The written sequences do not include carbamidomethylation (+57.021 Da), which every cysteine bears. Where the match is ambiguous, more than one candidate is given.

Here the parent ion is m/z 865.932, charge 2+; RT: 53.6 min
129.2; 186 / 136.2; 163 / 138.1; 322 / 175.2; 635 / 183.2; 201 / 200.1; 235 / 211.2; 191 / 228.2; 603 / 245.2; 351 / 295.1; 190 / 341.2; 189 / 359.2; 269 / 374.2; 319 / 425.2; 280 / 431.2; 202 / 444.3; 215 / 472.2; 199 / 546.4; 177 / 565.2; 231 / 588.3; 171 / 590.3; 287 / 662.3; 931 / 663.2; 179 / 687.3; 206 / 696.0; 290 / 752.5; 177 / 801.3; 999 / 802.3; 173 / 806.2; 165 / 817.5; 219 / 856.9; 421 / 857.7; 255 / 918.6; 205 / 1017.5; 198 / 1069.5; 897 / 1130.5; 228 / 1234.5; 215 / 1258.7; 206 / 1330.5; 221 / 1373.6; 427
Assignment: LNLPSDMHIQGLQSR with a sodium ion in place of a proton (+21.982 Da) (unlocalised)
Match confidence: tentative, 40%
Peak annotations: 662.3 (b6); 1069.5 (y9); 175.2 (y1); 228.2 (b2); 1373.6 (y12-NH3); 856.9 (precursor-H2O^2+); 696.0 (y12^2+); 200.1 (a2); 211.2 (b2-NH3); 341.2 (b3); 663.2 (b6 M+1); 752.5 (y13^2+)

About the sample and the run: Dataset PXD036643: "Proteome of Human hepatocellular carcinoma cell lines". Biological source: Homo sapiens. Conditions of this sample: run type: fraction series; strain: HCCLM3; material: cultured cells; health: hepatocellular carcinoma; medium: DMEM with 10% fetal bovine serum; extract: whole-cell lysate tryptic peptides, high-pH reversed-phase fractionated; fraction: 6. Digest: trypsin. MS/MS on Q Exactive HF, fragmentation by HCD. The fragment scans are low resolution (about ±0.5 m/z).